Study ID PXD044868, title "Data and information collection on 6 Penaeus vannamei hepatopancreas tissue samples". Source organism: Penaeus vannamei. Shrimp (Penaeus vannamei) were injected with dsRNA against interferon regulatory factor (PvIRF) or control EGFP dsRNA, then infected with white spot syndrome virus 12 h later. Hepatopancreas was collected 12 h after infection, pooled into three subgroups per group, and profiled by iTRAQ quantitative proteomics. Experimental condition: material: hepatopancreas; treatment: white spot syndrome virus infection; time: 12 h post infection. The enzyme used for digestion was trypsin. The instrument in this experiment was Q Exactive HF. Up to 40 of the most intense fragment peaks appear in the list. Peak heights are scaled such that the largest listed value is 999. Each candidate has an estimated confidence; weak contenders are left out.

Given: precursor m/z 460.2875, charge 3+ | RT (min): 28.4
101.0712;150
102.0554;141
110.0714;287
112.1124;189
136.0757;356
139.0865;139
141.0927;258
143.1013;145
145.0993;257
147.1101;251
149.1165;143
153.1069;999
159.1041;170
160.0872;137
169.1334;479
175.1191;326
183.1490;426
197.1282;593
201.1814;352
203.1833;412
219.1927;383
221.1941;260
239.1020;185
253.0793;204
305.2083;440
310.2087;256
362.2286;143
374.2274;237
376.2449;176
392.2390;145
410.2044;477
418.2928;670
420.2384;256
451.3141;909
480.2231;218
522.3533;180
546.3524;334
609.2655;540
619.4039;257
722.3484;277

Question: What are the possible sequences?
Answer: (itraq8)-IQVDPAK(itraq8) (0.95)

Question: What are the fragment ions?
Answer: 451.3141 [y1+]; 418.2928 [b1+]; 305.2083 [intact tag]; 546.3524 [b2+]; 619.4039 [y3+]; 310.2087 [y3++]; 522.3533 [y2+]; 101.0712 [Imm-Q]